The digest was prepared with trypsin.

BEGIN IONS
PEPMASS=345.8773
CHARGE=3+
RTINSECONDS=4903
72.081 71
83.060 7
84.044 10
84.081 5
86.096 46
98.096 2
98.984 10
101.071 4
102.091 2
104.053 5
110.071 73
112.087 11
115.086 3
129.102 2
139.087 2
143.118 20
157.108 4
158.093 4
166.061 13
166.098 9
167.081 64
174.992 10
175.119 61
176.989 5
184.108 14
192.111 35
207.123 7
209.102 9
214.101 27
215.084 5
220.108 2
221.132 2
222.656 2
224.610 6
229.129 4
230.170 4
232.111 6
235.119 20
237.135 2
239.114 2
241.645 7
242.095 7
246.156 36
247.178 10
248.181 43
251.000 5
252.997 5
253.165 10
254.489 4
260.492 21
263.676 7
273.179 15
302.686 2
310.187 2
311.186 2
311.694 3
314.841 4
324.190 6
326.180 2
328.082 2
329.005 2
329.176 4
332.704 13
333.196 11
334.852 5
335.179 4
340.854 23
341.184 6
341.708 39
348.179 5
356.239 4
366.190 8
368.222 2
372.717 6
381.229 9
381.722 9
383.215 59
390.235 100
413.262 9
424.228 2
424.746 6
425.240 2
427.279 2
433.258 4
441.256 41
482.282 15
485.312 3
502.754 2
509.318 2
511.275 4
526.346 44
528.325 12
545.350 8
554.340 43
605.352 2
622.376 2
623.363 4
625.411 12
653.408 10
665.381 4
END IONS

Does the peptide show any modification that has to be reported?
Yes. Reportable: carbamidomethylation on the N-terminus.

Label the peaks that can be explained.
175.12,y1
246.16,y2
383.22,y3
192.11,y3^2
482.28,y4
241.65,y4^2
433.26,y8^2
441.26,b4
221.13,b4^2
554.34,b5
653.41,b6
157.11,y1-H2O
158.09,y1-NH3
229.13,y2-NH3
366.19,y3-NH3
424.75,y8-NH3^2
310.19,b2-NH3
184.11,b3-NH3^2
424.23,b4-NH3
143.12,a1
356.24,a3
413.26,a4
526.35,a5
625.41,a6
209.10,internal-HA
237.14,internal-VH
72.08,V immonium
86.10,L/I immonium
110.07,H immonium
112.09,R-NH3 immonium

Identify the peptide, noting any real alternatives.
[Carbamidomethyl]-LRGGIVHAR
Match confidence: 0.85

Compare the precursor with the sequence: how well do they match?
Using the theoretical m/z of 345.8772, one obtains an error of +0.3 ppm.

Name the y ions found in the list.
y1, y2, y3, y4 and y8.

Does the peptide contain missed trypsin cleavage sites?
After R2; 1 in total.

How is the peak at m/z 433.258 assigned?
Assignment for m/z 433.258: y8^2, i.e. the last 8 residues (RGGIVHAR), charge 2+.